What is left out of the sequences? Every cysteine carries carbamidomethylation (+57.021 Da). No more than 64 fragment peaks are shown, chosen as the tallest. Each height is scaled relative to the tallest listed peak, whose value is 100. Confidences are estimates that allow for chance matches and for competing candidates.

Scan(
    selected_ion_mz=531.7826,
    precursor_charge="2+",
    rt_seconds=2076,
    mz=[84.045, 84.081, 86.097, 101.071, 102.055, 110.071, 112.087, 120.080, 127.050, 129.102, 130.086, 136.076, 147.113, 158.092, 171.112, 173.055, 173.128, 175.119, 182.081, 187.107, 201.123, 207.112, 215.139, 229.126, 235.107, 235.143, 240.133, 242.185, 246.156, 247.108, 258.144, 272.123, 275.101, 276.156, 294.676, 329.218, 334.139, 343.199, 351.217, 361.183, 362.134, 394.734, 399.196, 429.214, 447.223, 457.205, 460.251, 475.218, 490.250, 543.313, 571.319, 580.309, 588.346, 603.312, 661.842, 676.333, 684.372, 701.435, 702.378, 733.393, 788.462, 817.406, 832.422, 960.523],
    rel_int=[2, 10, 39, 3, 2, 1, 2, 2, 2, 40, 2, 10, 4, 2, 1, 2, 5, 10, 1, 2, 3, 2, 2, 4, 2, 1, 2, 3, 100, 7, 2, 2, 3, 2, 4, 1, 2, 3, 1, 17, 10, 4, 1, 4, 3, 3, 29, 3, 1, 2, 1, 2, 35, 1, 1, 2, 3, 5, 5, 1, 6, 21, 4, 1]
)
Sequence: (-17.03)-QYSLKVDAR
ID confidence: 99%
Calculated mass: 1061.5506 Da
Share of listed intensity explained: 80%
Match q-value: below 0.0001
Taxon: Sordaria macrospora
Residues whose order the peaks leave open: Q1-Y2
Marked peaks: 84.045 = a1, 84.081 = imm(K-NH3), 86.097 = imm(L/I), 101.071 = imm(Q), 112.087 = imm(R-NH3), 136.076 = imm(Y), 158.092 = y1-NH3, 173.128 = internal-SL-CO, 175.119 = y1, 201.123 = internal-SL, 229.126 = y2-NH3, 242.185 = internal-LK, 246.156 = y2, 247.108 = a2, 275.101 = b2, 294.676 = y5++, 329.218 = internal-SLK, 334.139 = a3, 343.199 = internal-KVD, 351.217 = y6++, 361.183 = y3, 362.134 = b3, 394.734 = y7++, 447.223 = a4, 457.205 = b4-H2O, 460.251 = y4, 475.218 = b4, 571.319 = y5-NH3, 588.346 = y5, 603.312 = b5, 684.372 = b6-H2O, 701.435 = y6, 702.378 = b6, 788.462 = y7, 817.406 = b7

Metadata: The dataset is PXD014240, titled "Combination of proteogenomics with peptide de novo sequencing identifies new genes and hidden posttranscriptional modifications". The biological material was derived from Sordaria macrospora. Recorded for this sample: strain: R19027 (wild type); genotype: wild type; genome: PRJNA391581; material: mycelium; time: 7 days; medium: BMM liquid medium; method: trypsin digestion, pH 8. Protein cleavage by trypsin.